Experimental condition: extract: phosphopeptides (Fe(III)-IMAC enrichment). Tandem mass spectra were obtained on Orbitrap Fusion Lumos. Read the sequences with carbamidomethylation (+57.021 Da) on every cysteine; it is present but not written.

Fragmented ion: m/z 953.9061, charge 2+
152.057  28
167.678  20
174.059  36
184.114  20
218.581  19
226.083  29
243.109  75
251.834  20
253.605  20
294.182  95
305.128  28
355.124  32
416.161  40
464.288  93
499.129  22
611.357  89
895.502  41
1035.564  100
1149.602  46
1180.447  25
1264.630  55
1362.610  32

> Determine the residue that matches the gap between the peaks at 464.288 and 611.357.
A difference of 147.069 is observed; it matches phenylalanine (F), residue mass 147.068.

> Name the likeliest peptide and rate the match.
* (ac)-MNQEDNT(ph)GGGGIFGLFK - almost certain

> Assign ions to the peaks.
294.182: y2 +FK
464.288: y4 +GL
611.357: y5 +F
895.502: y9
1362.610: y13
174.059: b1 +(ac)-M
416.161: b3 +NQ
1035.564: y11-H3PO4
1149.602: y12-H3PO4
1264.630: y13-H3PO4
243.109: int NQ

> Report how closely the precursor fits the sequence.
The error is +0.4 ppm relative to the theoretical m/z of 953.9057.

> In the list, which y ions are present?
y2, y4, y5, y9 and y13.

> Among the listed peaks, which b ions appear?
b1 and b3.

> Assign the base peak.
The ion y11-H3PO4 gives the peak at m/z 1035.564; it corresponds to the last 11 residues (TGGGGIFGLFK), charge 1+ after loss of phosphoric acid.